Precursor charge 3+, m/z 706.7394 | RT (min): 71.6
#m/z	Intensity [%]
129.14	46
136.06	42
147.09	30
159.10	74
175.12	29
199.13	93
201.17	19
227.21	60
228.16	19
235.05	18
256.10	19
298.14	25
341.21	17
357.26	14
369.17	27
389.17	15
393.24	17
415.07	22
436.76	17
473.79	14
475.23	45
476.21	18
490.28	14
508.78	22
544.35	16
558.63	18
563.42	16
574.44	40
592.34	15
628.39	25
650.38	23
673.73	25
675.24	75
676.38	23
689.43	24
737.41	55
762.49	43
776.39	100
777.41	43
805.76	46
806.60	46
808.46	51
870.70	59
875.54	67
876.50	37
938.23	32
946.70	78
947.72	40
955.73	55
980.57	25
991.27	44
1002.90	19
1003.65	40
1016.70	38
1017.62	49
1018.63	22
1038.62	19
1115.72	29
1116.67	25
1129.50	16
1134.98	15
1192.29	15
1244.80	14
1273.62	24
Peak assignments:
175.12 → y1 +R
475.23 → y4 +GNE
574.44 → y5 +V
675.24 → y6 +T
776.39 → y7 +T
875.54 → y8 +V
1003.65 → y9 +Q
1273.62 → y12 +GNV
762.49 → y14^2+ +HL
946.70 → y18^2+
227.21 → b2 +IL
369.17 → b4 +AA
1016.70 → b10
1115.72 → b11 +V
558.63 → b11^2+
628.39 → y12-H2O^2+
199.13 → a2
508.78 → b10^2+ or y14^3+
476.21 → y4 13C
676.38 → y6 13C
777.41 → y7 13C
876.50 → y8 13C
1116.67 → b11 13C
Best match: ILAAILHLGNVQVTTVGNER [high]
Elemental formula: C93H160N28O28
Monoisotopic mass: 2117.1957 Da
Intensity explained: 46%
Bonds covered: 12 of 19
Protein match: Unconventional myosin-Va (Myo5c, E9Q1F5)
Position in protein: 326-345
Taxon: Mus musculus
Order not fixed by the main ion series: H7-L8, G9-N10, G17-E19

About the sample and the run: The sample was prepared from Mus musculus. Enzymatic digestion was performed using trypsin. The mass spectrometer used was Orbitrap Fusion, with HCD as the fragmentation method. Fragments were measured at unit resolution, so match them within 0.5 m/z.